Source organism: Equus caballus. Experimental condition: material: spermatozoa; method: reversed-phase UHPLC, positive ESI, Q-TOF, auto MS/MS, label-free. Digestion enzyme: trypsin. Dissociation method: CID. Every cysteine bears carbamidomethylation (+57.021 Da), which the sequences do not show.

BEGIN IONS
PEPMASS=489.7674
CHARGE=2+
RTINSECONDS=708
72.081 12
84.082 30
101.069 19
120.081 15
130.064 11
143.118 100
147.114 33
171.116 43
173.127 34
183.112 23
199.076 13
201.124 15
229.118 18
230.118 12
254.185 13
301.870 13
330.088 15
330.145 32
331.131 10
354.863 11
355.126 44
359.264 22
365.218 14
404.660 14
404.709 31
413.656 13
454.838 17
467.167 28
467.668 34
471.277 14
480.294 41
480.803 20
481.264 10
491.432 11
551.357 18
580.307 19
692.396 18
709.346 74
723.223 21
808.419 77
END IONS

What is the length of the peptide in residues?
Length: 9 residues.

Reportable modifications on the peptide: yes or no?
No modifications to list.

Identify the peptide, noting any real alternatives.
AVVESQAFK
Posterior probability: 99%

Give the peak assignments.
a2+: 143.118
y7+: 808.419
y6+: 709.346
y1+: 147.114
y7++: 404.709
imm K-NH3: 84.082
y5+: 580.307
imm Q: 101.069
imm F: 120.081
y3+: 365.218
imm V: 72.081

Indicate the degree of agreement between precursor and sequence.
The theoretical value, m/z 489.7664, yields a relative error of +2.1 ppm.

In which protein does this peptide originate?
IQ domain-containing protein N (A0A9L0S995), residues 66 to 74; number of other genes with the same peptide: 4.

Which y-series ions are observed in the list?
y1, y3, y5, y6 and y7.

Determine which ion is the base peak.
m/z 143.118 represents a2+, namely the first 2 residues (AV), charge 1+, minus CO.